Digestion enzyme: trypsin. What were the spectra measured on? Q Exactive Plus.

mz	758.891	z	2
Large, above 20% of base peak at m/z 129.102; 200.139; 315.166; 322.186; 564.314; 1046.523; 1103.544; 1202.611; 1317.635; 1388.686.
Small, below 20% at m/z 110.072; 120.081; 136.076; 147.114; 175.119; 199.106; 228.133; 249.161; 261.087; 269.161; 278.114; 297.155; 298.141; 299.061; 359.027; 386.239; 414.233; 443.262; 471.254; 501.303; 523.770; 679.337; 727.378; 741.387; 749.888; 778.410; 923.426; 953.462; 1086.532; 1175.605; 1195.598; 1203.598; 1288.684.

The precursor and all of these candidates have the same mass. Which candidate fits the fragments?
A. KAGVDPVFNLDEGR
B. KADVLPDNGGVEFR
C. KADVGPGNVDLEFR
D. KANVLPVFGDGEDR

Best fit: C

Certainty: confident
Marked peaks: 120.08 = imm(F) | 175.12 = y1 | 200.14 = b2 | 297.16 = b3-H2O | 298.14 = b3-NH3 | 315.17 = b3 | 322.19 = y2 | 386.24 = a4 | 414.23 = b4 | 443.26 = a5 | 471.25 = b5 | 523.77 = y9 2+ | 564.31 = y4 | 679.34 = y5 | 749.89 = prec-H2O 2+ | 778.41 = y6 | 953.46 = b10 | 1046.52 = y9 | 1086.53 = y10-NH3 | 1103.54 = y10 | 1195.60 = b12 | 1202.61 = y11 | 1317.64 = y12 | 1388.69 = y13